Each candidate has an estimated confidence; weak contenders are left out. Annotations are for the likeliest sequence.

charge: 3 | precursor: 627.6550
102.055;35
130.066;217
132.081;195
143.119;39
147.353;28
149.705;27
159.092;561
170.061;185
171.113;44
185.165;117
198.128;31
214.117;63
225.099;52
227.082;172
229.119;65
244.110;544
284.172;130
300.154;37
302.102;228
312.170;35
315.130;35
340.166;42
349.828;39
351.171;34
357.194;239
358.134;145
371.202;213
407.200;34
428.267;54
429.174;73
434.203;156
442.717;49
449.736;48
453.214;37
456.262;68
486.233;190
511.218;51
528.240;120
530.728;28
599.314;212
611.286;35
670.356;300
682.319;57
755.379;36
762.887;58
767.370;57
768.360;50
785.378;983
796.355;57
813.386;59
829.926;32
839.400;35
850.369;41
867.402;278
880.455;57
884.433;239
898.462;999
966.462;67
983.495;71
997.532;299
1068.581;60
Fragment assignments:
| m/z | ion |
|---|---|
| 102.055 | imm. E |
| 143.119 | GI-CO internal |
| 159.092 | imm. W |
| 171.113 | GI internal |
| 214.117 | VN internal |
| 225.099 | SH internal |
| 229.119 | ID internal |
| 244.110 | b2 |
| 284.172 | y2 |
| 300.154 | IDA internal |
| 315.130 | ENA internal |
| 357.194 | b3 |
| 358.134 | NEN internal |
| 371.202 | y3 |
| 428.267 | a4 |
| 429.174 | NENA internal |
| 449.736 | y8 2+ |
| 456.262 | b4 |
| 486.233 | y4 |
| 599.314 | y5 |
| 670.356 | y6 |
| 682.319 | b6-NH3 |
| 762.887 | y14 2+ |
| 767.370 | y7-H2O |
| 768.360 | y7-NH3 |
| 785.378 | y7 |
| 796.355 | b7-NH3 |
| 813.386 | b7 |
| 867.402 | b8-NH3 |
| 880.455 | y8-H2O |
| 884.433 | b8 |
| 898.462 | y8 |
| 966.462 | b9-NH3 |
| 983.495 | b9 |
| 997.532 | y9 |
| 1068.581 | y10 |
Candidate sequences:
* WGIVNENAVIDALDSHK - confident
PTMs: none
Elemental formula: C83H129N23O27
Error: +0.2 ppm
Bond coverage: 12 of 16
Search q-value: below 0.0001
Protein match: D-3-phosphoglycerate dehydrogenase (BSQ49_11115, A0A3Q8CDC4)
Location: 229-245
Organism: Liquorilactobacillus hordei
Precursor neutral mass: 1879.943 Da
Residues whose order the peaks leave open: W1-G2, N5-N7, H16-K17

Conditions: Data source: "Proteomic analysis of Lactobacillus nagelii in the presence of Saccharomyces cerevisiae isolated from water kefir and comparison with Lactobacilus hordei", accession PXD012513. Sample details: organism: Liquorilactobacillus hordei; strain: TMW 1.1822; material: whole culture cells; treatment: none (single culture); time: 10 hour; medium: water kefir medium. Proteins were proteolysed with trypsin. Spectra were acquired by HCD fragmentation; the instrument was Q Exactive HF.